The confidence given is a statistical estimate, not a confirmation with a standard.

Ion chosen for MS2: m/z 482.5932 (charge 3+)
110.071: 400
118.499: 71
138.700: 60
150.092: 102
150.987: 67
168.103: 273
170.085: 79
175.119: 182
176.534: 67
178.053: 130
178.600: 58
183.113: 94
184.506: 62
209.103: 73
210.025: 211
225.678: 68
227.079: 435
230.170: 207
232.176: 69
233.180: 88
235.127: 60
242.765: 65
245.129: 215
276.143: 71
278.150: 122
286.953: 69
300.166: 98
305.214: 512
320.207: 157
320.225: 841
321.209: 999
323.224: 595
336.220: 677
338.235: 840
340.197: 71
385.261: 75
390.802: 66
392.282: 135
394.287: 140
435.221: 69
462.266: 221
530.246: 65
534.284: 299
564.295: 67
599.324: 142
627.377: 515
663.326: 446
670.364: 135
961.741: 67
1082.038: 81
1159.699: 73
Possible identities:
1) (tmtpro)-NDELAHSSIR [firm]
PTMs: a TMTpro tag on the N-terminus | Calculated mass: 1444.7595 Da | Intensity explained: 23% | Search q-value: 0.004 | Precursor neutral mass: 1444.758 Da | Order not fixed by the main ion series: N1-D2, S7-I9
Ion assignments:
immonium H: 110.071
y1: 175.119
y5++: 300.166
cleaved tag: 305.214
y4: 462.266
b2: 534.284
y5: 599.324
b3: 663.326
y6: 670.364

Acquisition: Proteins were proteolysed with trypsin. What were the spectra measured on? Orbitrap Exploris 480. Processing: isotope clusters collapsed and converted to charge 1; other peaks left as measured.